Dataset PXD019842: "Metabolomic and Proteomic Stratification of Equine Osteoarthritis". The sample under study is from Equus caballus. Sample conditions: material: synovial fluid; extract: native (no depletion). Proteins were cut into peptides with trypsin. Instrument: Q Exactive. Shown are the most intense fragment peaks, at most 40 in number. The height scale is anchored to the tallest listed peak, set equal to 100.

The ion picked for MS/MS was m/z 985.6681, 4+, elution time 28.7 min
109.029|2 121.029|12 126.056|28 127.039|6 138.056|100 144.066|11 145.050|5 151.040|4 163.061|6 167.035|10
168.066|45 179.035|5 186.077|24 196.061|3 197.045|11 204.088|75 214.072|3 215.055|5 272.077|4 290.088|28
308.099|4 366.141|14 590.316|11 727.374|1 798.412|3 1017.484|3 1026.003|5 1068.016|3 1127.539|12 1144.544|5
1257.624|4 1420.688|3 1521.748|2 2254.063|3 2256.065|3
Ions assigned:
  138.056 ox HexNAc fragment
  144.066 ox HexNAc fragment
  168.066 ox HexNAc-2H2O
  186.077 ox HexNAc-H2O
  204.088 ox HexNAc
  290.088 ox NeuGc-H2O
  308.099 ox NeuGc
  366.141 ox HexHexNAc
  590.316 y6
  727.374 y7
  798.412 y8
  1026.003 Y0++
  1127.539 Y1++
  1144.544 y11
  1257.624 y12
  1420.688 y13
  1521.748 y14
  2254.063 Y1
Leading candidate: SSLN[Glycan:HexNAc3Hex6NeuGc1]QTYIC[Carbamidomethyl]SVAHPASSTK
Confidence: high
PTMs: an N-glycan of composition HexNAc3Hex6NeuGc1 on N4 and carbamidomethylation on C9; Formula: C157H255N29O85S; Theoretical neutral mass: 3938.6243 Da; Bond coverage: 7 of 18; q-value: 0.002; Source protein: Immunoglobulin heavy constant mu (IGHM, H9GZQ9); Location: 203-221; Species: Equus caballus; Residues whose order the peaks leave open: S1-Q5, C9-V11, P14-K19